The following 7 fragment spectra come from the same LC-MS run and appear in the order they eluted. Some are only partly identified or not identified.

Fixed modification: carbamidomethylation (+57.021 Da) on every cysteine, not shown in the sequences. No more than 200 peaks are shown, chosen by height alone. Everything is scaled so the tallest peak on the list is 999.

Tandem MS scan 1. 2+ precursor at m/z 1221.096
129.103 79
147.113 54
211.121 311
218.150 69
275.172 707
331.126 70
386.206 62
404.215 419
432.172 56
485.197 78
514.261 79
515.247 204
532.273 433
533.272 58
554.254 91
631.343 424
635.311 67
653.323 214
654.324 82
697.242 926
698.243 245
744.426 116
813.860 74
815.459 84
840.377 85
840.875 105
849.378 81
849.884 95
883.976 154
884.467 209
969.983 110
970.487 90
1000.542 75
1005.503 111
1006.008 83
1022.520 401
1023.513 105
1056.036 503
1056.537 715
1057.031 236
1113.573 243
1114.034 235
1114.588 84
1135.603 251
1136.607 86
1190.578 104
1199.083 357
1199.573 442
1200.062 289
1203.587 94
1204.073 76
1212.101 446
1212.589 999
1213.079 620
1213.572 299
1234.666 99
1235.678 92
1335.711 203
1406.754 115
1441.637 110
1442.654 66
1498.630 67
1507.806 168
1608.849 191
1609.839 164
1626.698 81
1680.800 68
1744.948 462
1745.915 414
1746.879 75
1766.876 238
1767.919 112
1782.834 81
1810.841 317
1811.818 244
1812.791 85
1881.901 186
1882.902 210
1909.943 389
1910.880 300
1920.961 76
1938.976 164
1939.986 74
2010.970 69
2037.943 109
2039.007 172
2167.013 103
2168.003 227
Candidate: no peptide assigned
Measured neutral mass: 2440.177 Da

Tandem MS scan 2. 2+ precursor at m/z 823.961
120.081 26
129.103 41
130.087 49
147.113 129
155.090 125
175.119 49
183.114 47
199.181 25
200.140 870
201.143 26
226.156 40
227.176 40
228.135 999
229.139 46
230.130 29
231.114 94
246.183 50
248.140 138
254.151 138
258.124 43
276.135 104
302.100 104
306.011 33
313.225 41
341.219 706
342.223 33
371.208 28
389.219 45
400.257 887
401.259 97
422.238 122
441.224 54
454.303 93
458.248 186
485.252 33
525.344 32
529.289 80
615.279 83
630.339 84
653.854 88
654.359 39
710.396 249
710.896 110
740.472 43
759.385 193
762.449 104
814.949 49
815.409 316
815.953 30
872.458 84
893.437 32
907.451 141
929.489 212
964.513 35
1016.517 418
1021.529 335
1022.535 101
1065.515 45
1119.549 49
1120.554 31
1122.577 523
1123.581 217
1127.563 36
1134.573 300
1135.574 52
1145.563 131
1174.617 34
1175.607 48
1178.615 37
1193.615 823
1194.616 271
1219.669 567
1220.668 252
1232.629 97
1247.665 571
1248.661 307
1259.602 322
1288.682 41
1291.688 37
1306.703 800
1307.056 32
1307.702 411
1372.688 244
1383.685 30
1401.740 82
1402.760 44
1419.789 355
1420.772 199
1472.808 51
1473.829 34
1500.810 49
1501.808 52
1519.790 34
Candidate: NIIIATGSDVAGIPGVK, carrying a sodium ion in place of a proton (+21.982 Da) at an undetermined site
Confidence: 0.90
Lower-ranked matches: none found
From protein: Dihydrolipoyl dehydrogenase (lpdA-2, Q57AY0)
Location: 137-153
Measured neutral mass: 1645.907 Da
Peak assignments:
m/z 228.135: b(2)
m/z 400.257: y(4)
m/z 200.140: a(2)
m/z 1193.615: y(13)
m/z 1306.703: y(14)
m/z 341.219: b(3)
m/z 1247.665: b(13)
m/z 1219.669: a(13)
m/z 1122.577: y(12)
m/z 1307.702: y(14) iso1
m/z 1419.789: y(15)
m/z 1021.529: y(11)
m/z 1248.661: b(13) iso1
m/z 1134.573: b(12)
m/z 1194.616: y(13) iso1
m/z 1220.668: a(13) iso1
m/z 710.396: y(15)++
m/z 1123.581: y(12) iso1
m/z 907.451: b(9)
m/z 254.151: int PGV
m/z 147.113: y(1)
m/z 710.896: y(15)++ iso1
m/z 1022.535: y(11) iso1
m/z 401.259: y(4) iso1
m/z 454.303: b(4)
m/z 653.854: y(14)++
m/z 1401.740: b(15)
m/z 1135.574: b(12) iso1
m/z 1501.808: b(16) iso1
m/z 1472.808: a(16)
m/z 246.183: y(2)
m/z 1500.810: b(16)
m/z 814.949: parent-H2O++
m/z 130.087: y(1)-NH3
m/z 1175.607: y(13)-H2O
m/z 229.139: b(2) iso1
m/z 740.472: y(8)
m/z 1288.682: y(14)-H2O
m/z 313.225: a(3)
m/z 129.103: y(1)-H2O
m/z 227.176: int II
m/z 654.359: y(14)++ iso1
m/z 964.513: y(10)
m/z 342.223: b(3) iso1
m/z 525.344: b(5)
m/z 201.143: a(2) iso1
m/z 199.181: int II-CO

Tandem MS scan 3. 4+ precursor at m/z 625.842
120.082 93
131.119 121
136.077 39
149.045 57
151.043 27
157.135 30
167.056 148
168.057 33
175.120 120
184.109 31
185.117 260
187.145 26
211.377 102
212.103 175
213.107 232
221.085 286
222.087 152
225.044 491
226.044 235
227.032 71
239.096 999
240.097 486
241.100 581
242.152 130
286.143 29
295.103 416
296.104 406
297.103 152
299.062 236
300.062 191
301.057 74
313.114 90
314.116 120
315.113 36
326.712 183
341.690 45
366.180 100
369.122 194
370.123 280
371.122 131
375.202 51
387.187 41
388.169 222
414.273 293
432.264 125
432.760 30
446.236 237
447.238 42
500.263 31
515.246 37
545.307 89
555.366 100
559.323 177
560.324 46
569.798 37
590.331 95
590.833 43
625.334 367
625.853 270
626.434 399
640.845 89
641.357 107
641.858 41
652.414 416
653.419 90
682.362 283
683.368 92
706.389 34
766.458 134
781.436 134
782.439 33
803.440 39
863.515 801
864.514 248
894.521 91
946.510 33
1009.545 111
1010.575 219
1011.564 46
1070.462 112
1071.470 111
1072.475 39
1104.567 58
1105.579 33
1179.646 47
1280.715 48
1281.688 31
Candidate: LQVEHPVTEAITGIDLVHEQIR selected as M+3
Confidence: 0.90
Lower-ranked matches: none found
Elemental formula: C110H181N31O35
Backbone bonds with an ion: 11 of 21
From protein: Biotin carboxylase (accC, Q57DK3)
Location: 292-313
Measured neutral mass: 2499.339 Da (M+3 peak)
Peak assignments:
m/z 682.362: y(5)
m/z 781.436: y(6)
m/z 242.152: b(2)
m/z 175.120: y(1)
m/z 1009.545: y(8)
m/z 590.331: y(10)++
m/z 683.368: y(5) iso1
m/z 894.521: y(7)
m/z 545.307: y(4)
m/z 640.845: y(11)++
m/z 1104.567: b(10)
m/z 1280.715: y(11)
m/z 1179.646: y(10)
m/z 341.690: y(5)++
m/z 590.833: y(10)++ iso1
m/z 803.440: b(7)
m/z 1105.579: b(10) iso1
m/z 782.439: y(6) iso1

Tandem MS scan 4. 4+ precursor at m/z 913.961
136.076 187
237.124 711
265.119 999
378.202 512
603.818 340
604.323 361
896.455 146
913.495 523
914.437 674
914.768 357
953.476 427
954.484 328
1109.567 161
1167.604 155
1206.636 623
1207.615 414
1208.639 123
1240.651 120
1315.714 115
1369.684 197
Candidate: TYLLQNADGQILEGHSVSAGLDYPGVGPEHSWLK selected as M+1
Confidence: 0.60
Lower-ranked matches: none found
Measured neutral mass: 3651.815 Da (M+1 peak)
Peak assignments:
m/z 265.119: b(2)
m/z 237.124: a(2)
m/z 1206.636: y(11)
m/z 378.202: b(3)
m/z 953.476: y(8)
m/z 604.323: y(11)++ iso1
m/z 603.818: y(11)++
m/z 954.484: y(8) iso1
m/z 1369.684: y(12)
m/z 136.076: immonium Y
m/z 1109.567: y(10)
m/z 896.455: y(7)

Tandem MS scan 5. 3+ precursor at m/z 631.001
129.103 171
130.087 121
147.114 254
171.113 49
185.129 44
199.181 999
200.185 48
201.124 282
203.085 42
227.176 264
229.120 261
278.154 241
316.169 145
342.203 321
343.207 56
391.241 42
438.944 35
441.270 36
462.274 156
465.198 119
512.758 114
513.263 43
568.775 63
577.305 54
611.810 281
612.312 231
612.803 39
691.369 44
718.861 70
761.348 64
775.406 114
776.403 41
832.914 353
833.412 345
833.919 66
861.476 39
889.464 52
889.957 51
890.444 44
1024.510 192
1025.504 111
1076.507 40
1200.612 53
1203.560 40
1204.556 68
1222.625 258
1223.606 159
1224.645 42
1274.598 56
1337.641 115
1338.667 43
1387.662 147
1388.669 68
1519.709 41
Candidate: LLDIVDPTPQTVDALMK + a sodium ion in place of a proton (+21.982 Da) (site open)
Confidence: 0.90
Lower-ranked matches: none found
From protein: Small ribosomal subunit protein uS10 (rpsJ, Q57CQ7)
Location: 73-89
Measured neutral mass: 1889.981 Da
Peak assignments:
m/z 199.181: a(2)
m/z 832.914: y(15)++
m/z 833.412: y(15)++ iso1
m/z 342.203: b(3)
m/z 201.124: int TV
m/z 611.810: y(11)++
m/z 227.176: b(2)
m/z 229.120: int LD
m/z 1222.625: y(11)
m/z 147.114: y(1)
m/z 278.154: y(2)
m/z 612.312: y(11)++ iso1
m/z 1024.510: y(9)
m/z 129.103: y(1)-H2O
m/z 462.274: y(4)
m/z 316.169: int ALM
m/z 130.087: y(1)-NH3
m/z 1337.641: y(12)
m/z 775.406: y(14)++
m/z 512.758: y(9)++
m/z 718.861: y(13)++
m/z 833.919: y(15)++ iso2
m/z 343.207: b(3) iso1
m/z 889.464: y(16)++
m/z 200.185: a(2) iso1
m/z 185.129: int AL
m/z 513.263: y(9)++ iso1
m/z 391.241: y(3)
m/z 441.270: int LDIV

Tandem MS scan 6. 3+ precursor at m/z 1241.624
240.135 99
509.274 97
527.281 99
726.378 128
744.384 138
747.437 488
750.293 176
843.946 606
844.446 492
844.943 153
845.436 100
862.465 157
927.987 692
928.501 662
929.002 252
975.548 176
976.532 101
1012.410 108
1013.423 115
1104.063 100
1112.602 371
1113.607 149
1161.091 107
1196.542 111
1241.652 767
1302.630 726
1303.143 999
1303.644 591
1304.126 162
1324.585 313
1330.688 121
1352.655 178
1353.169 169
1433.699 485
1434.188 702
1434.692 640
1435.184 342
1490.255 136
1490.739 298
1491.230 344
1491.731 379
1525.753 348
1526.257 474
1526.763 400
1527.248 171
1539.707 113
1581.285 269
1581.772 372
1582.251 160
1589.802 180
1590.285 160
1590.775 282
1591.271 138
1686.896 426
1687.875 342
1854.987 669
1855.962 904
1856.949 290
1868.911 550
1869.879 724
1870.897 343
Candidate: GSITSVQAIYVPADDLTDPAPATSFAHLDATTVLSR and a sodium ion in place of a proton (+21.982 Da), position not fixed by the fragments
Confidence: 0.40
Lower-ranked matches: none found
Measured neutral mass: 3721.850 Da
Peak assignments:
m/z 1303.143: y(25)++ iso1
m/z 1302.630: y(25)++
m/z 927.987: y(18)++
m/z 1854.987: y(18)
m/z 843.946: y(16)++
m/z 1303.644: y(25)++ iso2
m/z 1868.911: b(18)
m/z 844.446: y(16)++ iso1
m/z 747.437: y(7)
m/z 1433.699: y(27)++
m/z 1526.257: y(29)++ iso1
m/z 1686.896: y(16)
m/z 1526.763: y(29)++ iso2
m/z 1112.602: y(10)
m/z 1525.753: y(29)++
m/z 1581.285: y(30)-NH3++
m/z 1589.802: y(15)
m/z 975.548: y(9)
m/z 862.465: y(8)
m/z 844.943: y(16)++ iso2
m/z 1113.607: y(10) iso1
m/z 744.384: b(8)
m/z 1490.255: y(28)++
m/z 726.378: b(8)-H2O
m/z 1330.688: y(12)
m/z 1539.707: b(15)
m/z 1161.091: y(22)++
m/z 240.135: b(3)-H2O
m/z 527.281: b(6)-H2O

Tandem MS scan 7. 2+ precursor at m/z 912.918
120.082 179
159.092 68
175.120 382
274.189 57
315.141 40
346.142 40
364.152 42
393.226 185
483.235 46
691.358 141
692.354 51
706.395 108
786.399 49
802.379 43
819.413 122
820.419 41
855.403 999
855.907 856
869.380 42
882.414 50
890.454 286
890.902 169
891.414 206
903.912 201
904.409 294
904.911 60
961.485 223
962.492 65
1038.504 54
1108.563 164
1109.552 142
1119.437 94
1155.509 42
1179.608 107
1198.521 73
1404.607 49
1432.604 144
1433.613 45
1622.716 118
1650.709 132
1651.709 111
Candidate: DFTFVCPTEIAEFAR and a sodium ion in place of a proton (+21.982 Da), position not fixed by the fragments
Confidence: 0.40
Lower-ranked matches: none found
Measured neutral mass: 1823.821 Da
Peak assignments:
m/z 855.403: y(14)++
m/z 855.907: y(14)++ iso1
m/z 175.120: y(1)
m/z 904.409: parent-NH3++
m/z 903.912: parent-H2O++
m/z 393.226: y(3)
m/z 120.082: immonium F
m/z 1432.604: b(12)
m/z 1650.709: b(14)
m/z 1622.716: a(14)
m/z 1651.709: b(14) iso1
m/z 706.395: y(6)
m/z 1119.437: b(9)
m/z 1198.521: y(10)-NH3
m/z 904.911: parent-NH3++ iso1
m/z 1038.504: y(9)-NH3
m/z 1404.607: a(12)
m/z 1433.613: b(12) iso1
m/z 364.152: b(3)
m/z 346.142: b(3)-H2O

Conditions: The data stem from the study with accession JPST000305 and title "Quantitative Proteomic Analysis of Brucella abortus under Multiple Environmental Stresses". Biological source: Brucella abortus. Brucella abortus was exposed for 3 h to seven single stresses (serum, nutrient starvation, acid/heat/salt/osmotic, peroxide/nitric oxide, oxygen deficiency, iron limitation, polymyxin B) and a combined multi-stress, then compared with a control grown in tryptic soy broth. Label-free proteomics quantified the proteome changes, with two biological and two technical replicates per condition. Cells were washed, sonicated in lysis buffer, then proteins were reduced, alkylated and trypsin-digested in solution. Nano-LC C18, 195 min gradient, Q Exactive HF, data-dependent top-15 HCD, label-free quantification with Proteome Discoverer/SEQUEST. Sample details: strain: 104-M; material: cells. Digestion protease: trypsin.